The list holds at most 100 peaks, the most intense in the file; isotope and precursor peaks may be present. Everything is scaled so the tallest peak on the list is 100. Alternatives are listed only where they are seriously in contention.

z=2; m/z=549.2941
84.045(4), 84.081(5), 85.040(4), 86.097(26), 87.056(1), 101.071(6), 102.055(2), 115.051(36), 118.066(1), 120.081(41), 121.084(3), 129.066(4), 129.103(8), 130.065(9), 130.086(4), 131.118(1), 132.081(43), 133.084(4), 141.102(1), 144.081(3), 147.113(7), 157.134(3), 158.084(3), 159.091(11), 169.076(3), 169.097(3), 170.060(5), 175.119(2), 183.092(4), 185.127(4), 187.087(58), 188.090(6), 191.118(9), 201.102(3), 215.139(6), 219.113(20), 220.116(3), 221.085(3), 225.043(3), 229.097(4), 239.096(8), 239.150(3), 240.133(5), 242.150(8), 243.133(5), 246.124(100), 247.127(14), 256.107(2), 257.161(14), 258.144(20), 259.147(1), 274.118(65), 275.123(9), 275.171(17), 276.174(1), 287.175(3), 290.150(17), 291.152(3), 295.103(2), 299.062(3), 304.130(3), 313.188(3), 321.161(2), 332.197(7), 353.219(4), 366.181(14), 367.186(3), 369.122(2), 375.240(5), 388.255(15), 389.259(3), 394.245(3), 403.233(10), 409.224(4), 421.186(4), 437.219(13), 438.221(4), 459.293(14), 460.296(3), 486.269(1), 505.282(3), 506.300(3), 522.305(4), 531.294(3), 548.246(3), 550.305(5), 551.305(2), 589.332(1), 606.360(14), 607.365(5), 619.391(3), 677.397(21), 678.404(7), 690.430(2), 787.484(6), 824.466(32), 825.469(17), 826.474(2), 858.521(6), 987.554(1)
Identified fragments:
  147.113 y1 +K
  275.171 y2 +Q
  388.255 y3 +L
  459.293 y4 +A
  606.360 y5 +F
  677.397 y6 +A
  824.466 y7 +F
  274.118 b2 +SW
  421.186 b3 +F
  129.103 y1-H2O
  130.086 y1-NH3
  257.161 y2-H2O
  258.144 y2-NH3
  589.332 y5-NH3
  256.107 b2-H2O
  246.124 a2
  157.134 internal AL-CO
  185.127 internal AL
  191.118 internal FA-CO
  219.113 internal FA
  242.150 internal LQ
  290.150 internal AFA
  313.188 internal ALQ
  332.197 internal FAL
  366.181 internal FAF
  403.233 internal AFAL
  437.219 internal FAFA
  84.045 imm Q-NH3
  84.081 imm K-NH3
  86.097 imm L/I
  101.071 imm Q
  120.081 imm F
  159.091 imm W
  121.084 imm F M+1
  220.116 internal FA M+1
  247.127 a2 M+1
  259.147 y2-NH3 M+1
  275.123 b2 M+1
  276.174 y2 M+1
  291.152 internal AFA M+1
  367.186 internal FAF M+1
  389.259 y3 M+1
  438.221 internal FAFA M+1
  460.296 y4 M+1
  607.365 y5 M+1
  678.404 y6 M+1
  825.469 y7 M+1
  826.474 y7 M+2
ID: SWFAFALQK, confident, 99%
Modified residues: none
Formula: C55H76N12O12
Theoretical neutral mass: 1096.5706 Da
Backbone bonds with an ion: 7 of 8
Observed mass: 1096.574 Da
Stretches of unproven order: S1-W2

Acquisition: Enzymatic digestion was performed using trypsin. Fragment spectra were generated by HCD and measured on Q Exactive HF.